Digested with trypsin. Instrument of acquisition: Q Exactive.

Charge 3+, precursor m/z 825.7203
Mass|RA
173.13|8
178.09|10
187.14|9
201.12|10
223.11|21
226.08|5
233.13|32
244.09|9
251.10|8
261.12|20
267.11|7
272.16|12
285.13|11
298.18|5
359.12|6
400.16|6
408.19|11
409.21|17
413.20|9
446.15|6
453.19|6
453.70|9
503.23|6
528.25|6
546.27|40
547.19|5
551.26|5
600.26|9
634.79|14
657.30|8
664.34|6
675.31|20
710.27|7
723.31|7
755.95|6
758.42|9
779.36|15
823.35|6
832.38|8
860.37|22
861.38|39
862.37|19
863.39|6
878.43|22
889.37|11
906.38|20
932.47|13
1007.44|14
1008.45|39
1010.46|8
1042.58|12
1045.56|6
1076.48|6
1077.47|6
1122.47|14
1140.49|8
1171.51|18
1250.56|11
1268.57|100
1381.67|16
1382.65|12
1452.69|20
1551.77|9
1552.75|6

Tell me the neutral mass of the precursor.
Multiplying (m/z − 1.00728) by 3 gives a neutral mass of 2474.139 Da.

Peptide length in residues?
20 residues in total.

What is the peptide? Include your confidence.
YSNEDTLTVALPYFWEHFDK (confidence 0.99)

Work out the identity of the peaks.
409.21 y3 +FDK; 546.27 y4 +H; 675.31 y5 +E; 861.38 y6 +W; 1008.45 y7 +F; 1171.51 y8 +Y; 1268.57 y9 +P; 634.79 y9++; 1381.67 y10 +L; 1452.69 y11 +A; 1551.77 y12 +V; 251.10 b2 +YS; 710.27 b6; 823.35 b7 +L; 528.25 y4-H2O; 657.30 y5-H2O; 1250.56 y9-H2O; 906.38 b8-H2O; 1076.48 b10-H2O; 1077.47 b10-NH3; 223.11 a2; 173.13 internal TV-CO; 201.12 internal TV; 226.08 internal NE-H2O; 233.13 internal PY-CO; 244.09 internal NE; 261.12 internal PY; 267.11 internal EH; 272.16 internal TVA; 285.13 internal HF; 359.12 internal NED; 400.16 internal HFD; 408.19 internal PYF; 446.15 internal SNED; 453.19 internal WEH; 600.26 internal FWEH; 723.31 internal PYFWE; 860.37 internal PYFWEH

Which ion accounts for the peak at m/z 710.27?
Ion: b6. m/z: 710.27. Corresponds to the first 6 residues (YSNEDT), charge 1+.